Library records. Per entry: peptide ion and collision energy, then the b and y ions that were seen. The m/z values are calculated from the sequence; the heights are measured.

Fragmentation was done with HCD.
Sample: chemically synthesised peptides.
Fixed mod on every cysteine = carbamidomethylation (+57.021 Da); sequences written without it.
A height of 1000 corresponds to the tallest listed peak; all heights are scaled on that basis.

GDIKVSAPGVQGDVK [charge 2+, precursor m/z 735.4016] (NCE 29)
<pre>
147.1128 / 80 = y1
246.1812 / 220 = y2
286.1397 / 60 = b3
361.2082 / 20 = y3
400.2191 / 10 = y8++
414.2347 / 140 = b4
418.2296 / 90 = y4
513.3031 / 460 = b5
546.2882 / 110 = y5
592.8353 / 260 = y12++
600.3351 / 110 = b6
645.3566 / 20 = y6
649.3774 / 350 = y13++
671.3723 / 220 = b7
702.3781 / 40 = y7
799.4308 / 940 = y8
825.4465 / 20 = b9
870.4680 / 240 = y9
924.5149 / 50 = b10
957.5000 / 1000 = y10
1052.5735 / 40 = b11
1056.5684 / 630 = y11
1184.6633 / 70 = y12
1224.6219 / 100 = b13
1323.6903 / 30 = b14
</pre>

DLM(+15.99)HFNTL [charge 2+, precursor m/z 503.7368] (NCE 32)
<pre>
132.1019 / 980 = y1
229.1183 / 390 = b2
233.1496 / 750 = y2
257.1099 / 110 = b4++
376.1537 / 190 = b3
387.6656 / 70 = b6++
438.1895 / 140 = b7++
513.2126 / 520 = b4
631.3198 / 100 = y5
660.2810 / 660 = b5
774.3239 / 1000 = b6
778.3552 / 190 = y6
875.3716 / 210 = b7
</pre>

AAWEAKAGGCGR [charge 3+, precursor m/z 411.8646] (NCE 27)
<pre>
143.0815 / 280 = b2
175.1190 / 20 = y1
225.0999 / 30 = y4++
232.1404 / 30 = y2
289.1292 / 30 = y6++
329.1608 / 30 = b3
353.1767 / 240 = y7++
388.6952 / 510 = y8++
392.1711 / 40 = y3
449.1925 / 90 = y4
453.2165 / 620 = y9++
458.2034 / 40 = b4
506.2140 / 520 = y5
529.2405 / 10 = b5
546.2562 / 1000 = y10++
577.2511 / 880 = y6
581.7747 / 260 = y11++
657.3355 / 10 = b6
705.3461 / 160 = y7
776.3832 / 250 = y8
905.4258 / 70 = y9
</pre>

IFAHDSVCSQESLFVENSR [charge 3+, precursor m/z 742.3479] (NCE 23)
<pre>
175.1190 / 10 = y1
261.1598 / 30 = b2
262.1510 / 40 = y2
376.1939 / 220 = y3
432.7323 / 40 = y7++
465.7105 / 30 = b8++
476.2484 / 10 = y8++
505.2365 / 400 = y4
509.2266 / 40 = b9++
540.7697 / 20 = y9++
573.2559 / 90 = b10++
604.3049 / 500 = y5
637.7772 / 260 = b11++
648.3149 / 20 = y11++
671.3148 / 20 = b6
681.2932 / 210 = b12++
728.3303 / 40 = y12++
737.8352 / 110 = b13++
751.3734 / 1000 = y6
770.3832 / 130 = b7
811.3694 / 110 = b14++
860.9036 / 40 = b15++
864.4574 / 210 = y7
930.4138 / 150 = b8
951.4894 / 310 = y8
1017.4459 / 50 = b9
1080.5320 / 150 = y9
1145.5044 / 50 = b10
1208.5906 / 20 = y10
1274.5470 / 40 = b11
1361.5791 / 40 = b12
1474.6631 / 30 = b13
</pre>

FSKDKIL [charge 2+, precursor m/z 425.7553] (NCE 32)
<pre>
132.1019 / 1000 = y1
235.1077 / 250 = b2
245.1860 / 150 = y2
303.6659 / 80 = b5++
308.7050 / 190 = y5++
352.2211 / 500 = y6++
360.2080 / 450 = b6++
363.2027 / 110 = b3
373.2809 / 180 = y3
478.2296 / 550 = b4
488.3079 / 290 = y4
606.3246 / 520 = b5
616.4028 / 560 = y5
703.4349 / 750 = y6
719.4086 / 310 = b6
</pre>

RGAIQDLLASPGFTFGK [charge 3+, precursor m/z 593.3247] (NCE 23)
<pre>
204.1343 / 30 = y2
263.6584 / 30 = b5++
321.1719 / 140 = b6++
351.2027 / 30 = y3
377.2001 / 490 = y7++
377.7140 / 520 = b7++
398.2510 / 60 = b4
420.7162 / 200 = y8++
434.2560 / 550 = b8++
452.2504 / 40 = y4
456.2347 / 20 = y9++
469.7745 / 360 = b9++
512.7767 / 30 = y10++
513.2905 / 150 = b10++
526.3096 / 40 = b5
599.3188 / 20 = y5
641.3365 / 540 = b6
656.3402 / 80 = y6
753.3930 / 740 = y7
754.4206 / 1000 = b7
840.4250 / 480 = y8
867.5047 / 250 = b8
911.4622 / 550 = y9
938.5418 / 130 = b9
1024.5463 / 150 = y10
1025.5739 / 160 = b10
</pre>

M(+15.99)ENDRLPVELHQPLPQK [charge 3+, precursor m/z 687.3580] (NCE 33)
<pre>
147.1128 / 250 = y1
275.1714 / 110 = y2
277.0853 / 30 = b2
331.6318 / 20 = b5++
372.2242 / 1000 = y3
388.1738 / 80 = b6++
424.2429 / 90 = y7++
436.7002 / 60 = b7++
480.7849 / 40 = y8++
485.3082 / 250 = y4
486.2344 / 70 = b8++
506.1552 / 20 = b4
550.7557 / 180 = b9++
582.3610 / 420 = y5
607.2977 / 60 = b10++
643.3668 / 30 = y11++
662.2562 / 40 = b5
675.8271 / 200 = b11++
710.4196 / 50 = y6
739.8564 / 490 = b12++
775.3403 / 190 = b6
788.3828 / 70 = b13++
844.9249 / 200 = b14++
847.4785 / 130 = y7
957.4805 / 20 = b16++
960.5625 / 40 = y8
971.4615 / 90 = b8
1089.6051 / 50 = y9
1100.5040 / 360 = b9
1213.5881 / 360 = b10
1350.6471 / 50 = b11
1478.7057 / 20 = b12
</pre>

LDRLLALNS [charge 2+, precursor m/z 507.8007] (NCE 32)
<pre>
106.0499 / 80 = y1
220.0928 / 190 = y2
229.1183 / 30 = b2
306.1974 / 20 = b5++
333.1768 / 20 = y3
341.7159 / 30 = b6++
385.2194 / 70 = b3
498.3035 / 70 = b4
611.3875 / 280 = b5
682.4246 / 1000 = b6
786.4832 / 10 = y7
795.5087 / 680 = b7
901.5101 / 20 = y8
909.5516 / 110 = b8
</pre>

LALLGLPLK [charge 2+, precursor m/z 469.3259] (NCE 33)
<pre>
147.1128 / 180 = y1
185.1284 / 530 = b2
260.1969 / 90 = y2
298.2125 / 190 = b3
357.2496 / 1000 = y3
468.3181 / 40 = b5
470.3337 / 70 = y4
527.3552 / 550 = y5
640.4392 / 510 = y6
753.5233 / 500 = y7
824.5604 / 290 = y8
</pre>